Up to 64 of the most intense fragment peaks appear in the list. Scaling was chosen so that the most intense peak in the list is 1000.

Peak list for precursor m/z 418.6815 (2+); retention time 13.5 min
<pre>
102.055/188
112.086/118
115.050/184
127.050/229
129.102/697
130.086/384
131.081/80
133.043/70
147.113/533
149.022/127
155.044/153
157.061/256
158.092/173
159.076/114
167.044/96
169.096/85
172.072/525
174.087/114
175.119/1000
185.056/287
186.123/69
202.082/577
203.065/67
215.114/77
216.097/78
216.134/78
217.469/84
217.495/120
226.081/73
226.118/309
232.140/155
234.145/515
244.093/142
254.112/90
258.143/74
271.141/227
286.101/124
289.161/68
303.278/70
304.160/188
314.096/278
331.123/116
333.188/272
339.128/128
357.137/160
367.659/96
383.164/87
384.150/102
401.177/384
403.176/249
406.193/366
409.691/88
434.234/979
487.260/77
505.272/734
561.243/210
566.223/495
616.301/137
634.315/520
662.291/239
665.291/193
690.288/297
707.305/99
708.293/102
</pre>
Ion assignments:
m/z 147.113: y1 +K
m/z 234.145: y2 +S
m/z 406.193: y4 +GD
m/z 566.223: y5 +C(cam)
m/z 665.291: y6 +V
m/z 172.072: b2 +GN
m/z 271.141: b3 +V
m/z 129.102: y1-H2O
m/z 130.086: y1-NH3
m/z 216.134: y2-H2O
m/z 155.044: b2-NH3
m/z 254.112: b3-NH3
m/z 133.043: immonium C(cam)
Proposed sequence: GNVC(cam)GDSK, 99%
Modified residues: carbamidomethylation on C4 | Mass error: -1.2 ppm | Cleavages seen: 5 of 7 | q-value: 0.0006 | From protein: Elongation factor 1-alpha 2 (EEF1A2, Q05639) | Position in protein: 323-330 | Organism: Homo sapiens | Precursor neutral mass: 835.348 Da | Residues the ladder does not order: G1-N2, G5-D6

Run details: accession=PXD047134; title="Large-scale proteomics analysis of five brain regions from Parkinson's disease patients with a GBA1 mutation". organism=Homo sapiens. Non-targeted proteomics of post-mortem brain tissue from Parkinson's disease patients with a GBA1 mutation, idiopathic Parkinson's disease patients and matched controls. The study asks how protein levels and pathways differ between these groups across five brain regions. The sample: material: brain tissue; clinical group: idiopathic Parkinson's disease. enzyme=trypsin. Data were collected with HCD fragmentation on Q Exactive HF.